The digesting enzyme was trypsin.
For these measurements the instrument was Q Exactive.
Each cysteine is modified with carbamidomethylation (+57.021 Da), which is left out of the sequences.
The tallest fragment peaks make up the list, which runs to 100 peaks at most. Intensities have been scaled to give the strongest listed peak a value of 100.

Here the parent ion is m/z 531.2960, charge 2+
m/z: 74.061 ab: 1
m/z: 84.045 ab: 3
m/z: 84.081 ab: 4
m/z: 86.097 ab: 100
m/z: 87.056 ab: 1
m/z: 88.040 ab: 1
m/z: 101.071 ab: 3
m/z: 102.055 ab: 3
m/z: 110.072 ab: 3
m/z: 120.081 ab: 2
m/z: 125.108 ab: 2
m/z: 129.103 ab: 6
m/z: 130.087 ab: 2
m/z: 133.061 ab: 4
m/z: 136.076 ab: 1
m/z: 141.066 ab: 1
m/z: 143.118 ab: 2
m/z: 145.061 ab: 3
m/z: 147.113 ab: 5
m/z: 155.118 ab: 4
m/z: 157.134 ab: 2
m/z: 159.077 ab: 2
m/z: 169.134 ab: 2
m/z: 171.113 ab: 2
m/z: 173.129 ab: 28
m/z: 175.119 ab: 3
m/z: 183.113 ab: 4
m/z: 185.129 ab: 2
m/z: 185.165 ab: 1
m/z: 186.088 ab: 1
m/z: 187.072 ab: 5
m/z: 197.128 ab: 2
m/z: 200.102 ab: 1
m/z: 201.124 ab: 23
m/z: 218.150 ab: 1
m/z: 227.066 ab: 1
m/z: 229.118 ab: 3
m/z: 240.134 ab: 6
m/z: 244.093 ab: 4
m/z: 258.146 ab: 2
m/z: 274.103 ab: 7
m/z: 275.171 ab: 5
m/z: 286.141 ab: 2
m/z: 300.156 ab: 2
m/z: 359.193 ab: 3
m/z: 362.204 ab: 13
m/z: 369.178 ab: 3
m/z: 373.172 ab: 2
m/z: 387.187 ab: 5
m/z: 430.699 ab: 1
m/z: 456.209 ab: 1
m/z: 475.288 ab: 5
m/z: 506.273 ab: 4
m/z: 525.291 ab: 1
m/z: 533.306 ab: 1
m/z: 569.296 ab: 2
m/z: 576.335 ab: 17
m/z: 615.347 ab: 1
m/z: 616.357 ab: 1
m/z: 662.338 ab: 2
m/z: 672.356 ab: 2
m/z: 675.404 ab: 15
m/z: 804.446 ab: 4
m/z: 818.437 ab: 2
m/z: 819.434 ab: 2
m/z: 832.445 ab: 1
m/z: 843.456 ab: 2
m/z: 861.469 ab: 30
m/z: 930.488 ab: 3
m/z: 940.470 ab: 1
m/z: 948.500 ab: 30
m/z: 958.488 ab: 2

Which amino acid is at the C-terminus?
That is lysine (K).

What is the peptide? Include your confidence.
LSGEVTISGAK, probability 0.99

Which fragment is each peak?
74.061 immonium T, 84.045 immonium E-H2O, 84.081 immonium K-NH3, 86.097 immonium L/I, 102.055 immonium E, 129.103 y_1-H2O, 130.087 y_1-NH3, 145.061 internal-SG, 147.113 y_1, 159.077 internal-GE-CO, 173.129 a_2, 183.113 b_2-H2O, 187.072 internal-GE, 201.124 b_2, 218.150 y_2, 229.118 internal-EV, 240.134 b_3-H2O, 258.146 b_3, 274.103 internal-SGE, 275.171 y_3, 286.141 internal-GEV, 359.193 a_4, 362.204 y_4, 369.178 b_4-H2O, 373.172 internal-SGEV, 387.187 b_4, 475.288 y_5, 569.296 b_6-H2O, 576.335 y_6, 675.404 y_7, 804.446 y_8, 843.456 y_9-H2O, 861.469 y_9, 930.488 y_10-H2O, 948.500 y_10

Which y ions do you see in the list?
y1, y2, y3, y4, y5, y6, y7, y8, y9 and y10.

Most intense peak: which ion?
The peak at m/z 86.097 is immonium L/I: the immonium ion of leucine or isoleucine.

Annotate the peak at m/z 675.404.
What appears at m/z 675.404 is y_7, namely the last 7 residues (VTISGAK), charge 1+.

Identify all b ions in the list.
b2, b3 and b4.